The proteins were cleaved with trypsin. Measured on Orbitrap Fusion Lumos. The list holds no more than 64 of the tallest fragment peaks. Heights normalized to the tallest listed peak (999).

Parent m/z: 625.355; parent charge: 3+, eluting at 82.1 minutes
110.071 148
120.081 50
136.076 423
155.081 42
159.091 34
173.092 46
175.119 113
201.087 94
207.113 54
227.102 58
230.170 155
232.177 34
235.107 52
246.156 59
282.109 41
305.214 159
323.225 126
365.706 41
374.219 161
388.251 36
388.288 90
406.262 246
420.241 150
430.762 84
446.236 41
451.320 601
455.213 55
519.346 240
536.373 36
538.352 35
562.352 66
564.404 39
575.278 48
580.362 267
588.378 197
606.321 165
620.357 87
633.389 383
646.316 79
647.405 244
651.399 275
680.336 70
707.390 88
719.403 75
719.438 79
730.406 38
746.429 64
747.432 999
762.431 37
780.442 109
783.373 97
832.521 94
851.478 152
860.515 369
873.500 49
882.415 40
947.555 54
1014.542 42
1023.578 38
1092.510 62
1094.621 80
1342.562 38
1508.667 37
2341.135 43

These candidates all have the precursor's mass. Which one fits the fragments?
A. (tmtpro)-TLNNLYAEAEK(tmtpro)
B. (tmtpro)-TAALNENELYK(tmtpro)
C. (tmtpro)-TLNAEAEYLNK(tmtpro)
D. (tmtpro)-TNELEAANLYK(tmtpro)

A; (tmtpro)-TLNNLYAEAEK(tmtpro). Matching b and y ions: 13 for A, 2 for B, 4 for C and 3 for D.

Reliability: confident, 99%
Fragment assignments: 136.076 Y immonium, 173.092 internal AE-CO, 201.087 internal AE, 207.113 internal YA-CO, 235.107 internal YA, 305.214 whole tag, 406.262 b1, 451.320 y1, 519.346 b2, 562.352 y2-H2O, 580.362 y2, 633.389 b3, 651.399 y3, 719.438 a4, 730.406 b4-NH3, 747.432 b4, 762.431 y4-H2O, 780.442 y4, 832.521 a5, 851.478 y5, 860.515 b5, 1014.542 y6, 1023.578 b6, 1094.621 b7